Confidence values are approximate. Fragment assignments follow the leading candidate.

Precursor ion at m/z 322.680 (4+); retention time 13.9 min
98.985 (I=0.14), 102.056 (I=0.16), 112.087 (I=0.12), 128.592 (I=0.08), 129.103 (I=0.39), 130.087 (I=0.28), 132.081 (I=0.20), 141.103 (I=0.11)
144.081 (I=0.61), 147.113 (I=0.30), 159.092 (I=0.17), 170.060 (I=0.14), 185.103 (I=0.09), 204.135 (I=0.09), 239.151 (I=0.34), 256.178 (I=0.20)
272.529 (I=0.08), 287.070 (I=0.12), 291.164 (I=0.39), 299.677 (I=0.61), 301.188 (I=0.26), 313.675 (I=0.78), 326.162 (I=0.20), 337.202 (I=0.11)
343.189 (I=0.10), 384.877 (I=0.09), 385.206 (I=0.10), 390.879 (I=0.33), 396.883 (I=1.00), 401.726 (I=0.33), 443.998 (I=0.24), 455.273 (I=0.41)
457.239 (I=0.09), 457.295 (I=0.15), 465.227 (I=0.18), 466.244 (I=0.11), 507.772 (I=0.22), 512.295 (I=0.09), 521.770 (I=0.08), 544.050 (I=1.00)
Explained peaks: [(102.056, "immonium E"), (112.087, "immonium R-NH3"), (128.592, "b2++"), (129.103, "y1-H2O"), (130.087, "y1-NH3"), (147.113, "y1"), (239.151, "b2-NH3"), (256.178, "b2"), (337.202, "y5++"), (396.883, "y9+++"), (401.726, "y6++"), (457.239, "y7-H2O++"), (466.244, "y7++"), (507.772, "y8-H2O++")]
Top candidate: VRTEEREQIK, very likely, 90%
Matched intensity: 35%
Bonds covered: 6 of 9
Precursor neutral mass: 1286.691 Da
Order taken from the database: R6-I9

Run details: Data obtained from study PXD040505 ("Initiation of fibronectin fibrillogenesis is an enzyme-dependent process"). Species: Homo sapiens. Enzyme: trypsin. The fragmentation method was HCD.